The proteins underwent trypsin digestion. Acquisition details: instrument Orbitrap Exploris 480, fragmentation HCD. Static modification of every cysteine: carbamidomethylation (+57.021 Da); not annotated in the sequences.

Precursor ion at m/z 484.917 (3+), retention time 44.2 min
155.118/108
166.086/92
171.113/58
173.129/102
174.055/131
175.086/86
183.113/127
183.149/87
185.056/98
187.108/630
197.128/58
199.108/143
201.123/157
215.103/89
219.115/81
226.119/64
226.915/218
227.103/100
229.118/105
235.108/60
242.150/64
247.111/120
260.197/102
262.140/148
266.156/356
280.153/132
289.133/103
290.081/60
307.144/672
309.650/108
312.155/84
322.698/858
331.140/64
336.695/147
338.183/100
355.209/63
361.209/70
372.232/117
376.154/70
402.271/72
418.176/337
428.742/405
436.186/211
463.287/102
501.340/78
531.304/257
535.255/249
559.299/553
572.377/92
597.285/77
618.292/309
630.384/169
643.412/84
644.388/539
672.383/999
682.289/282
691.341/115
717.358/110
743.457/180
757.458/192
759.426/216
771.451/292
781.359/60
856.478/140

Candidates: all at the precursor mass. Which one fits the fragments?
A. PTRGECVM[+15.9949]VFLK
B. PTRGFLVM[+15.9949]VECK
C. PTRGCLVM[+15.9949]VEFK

B, i.e. PTRGFLVM[+15.9949]VECK. b and y ion matches: 4 for A, 12 for B and 2 for C.

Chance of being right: 0.99
Peaks accounted for: {"y2": 307.144, "y3": 436.186, "y4": 535.255, "y5": 682.289, "y6": 781.359, "b2": 199.108, "b3": 355.209, "b5": 559.299, "b5++": 280.153, "b6": 672.383, "b6++": 336.695, "b7": 771.451, "y2-H2O": 289.133, "y3-H2O": 418.176, "y5-CH4SO": 618.292, "y6-CH4SO": 717.358, "b3-NH3": 338.183, "a2": 171.113, "a5": 531.304, "a6": 644.388, "a7": 743.457, "internal-M[+15.9949]VE": 376.154}